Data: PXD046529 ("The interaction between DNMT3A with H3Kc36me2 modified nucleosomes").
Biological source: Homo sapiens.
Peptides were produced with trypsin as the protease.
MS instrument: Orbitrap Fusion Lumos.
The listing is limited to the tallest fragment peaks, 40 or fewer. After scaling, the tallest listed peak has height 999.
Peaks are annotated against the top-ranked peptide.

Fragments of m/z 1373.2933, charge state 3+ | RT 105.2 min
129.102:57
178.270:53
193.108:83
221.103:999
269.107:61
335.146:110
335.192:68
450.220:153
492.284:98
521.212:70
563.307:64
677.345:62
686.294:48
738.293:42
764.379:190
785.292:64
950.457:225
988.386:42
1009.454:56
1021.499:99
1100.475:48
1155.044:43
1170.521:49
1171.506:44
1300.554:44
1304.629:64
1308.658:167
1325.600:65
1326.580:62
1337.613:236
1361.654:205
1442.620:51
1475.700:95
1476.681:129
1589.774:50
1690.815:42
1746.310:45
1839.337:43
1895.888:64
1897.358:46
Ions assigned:
- y(3)+, 335.192
- y(4)+, 450.220
- y(5)+, 563.307
- y(6)+, 677.345
- y(7)+, 764.379
- y(8)+, 950.457
- y(9)+, 1021.499
- y(11)+, 1304.629
- y(12)+, 1361.654
- y(13)+, 1476.681
- y(14)+, 1589.774
- y(15)+, 1690.815
- b(2)+, 269.107
- b(7)+, 785.292
- y(1)-H2O+, 129.102
Assignment: HMNADTDYSIAEAAFNK(+42.01)GETAM(+15.99)TIN(+0.98)GPWAWSNIDTSK isolated at M+1, leaning; HMNADTDYSIAEAAFNK(+42.01)GETAM(+15.99)TINGPWAWSNIDTSK isolated at M+2, doubtful
Protein: Maltose/maltodextrin-binding periplasmic protein (malE, P0AEX9)
Protein positions: 229-265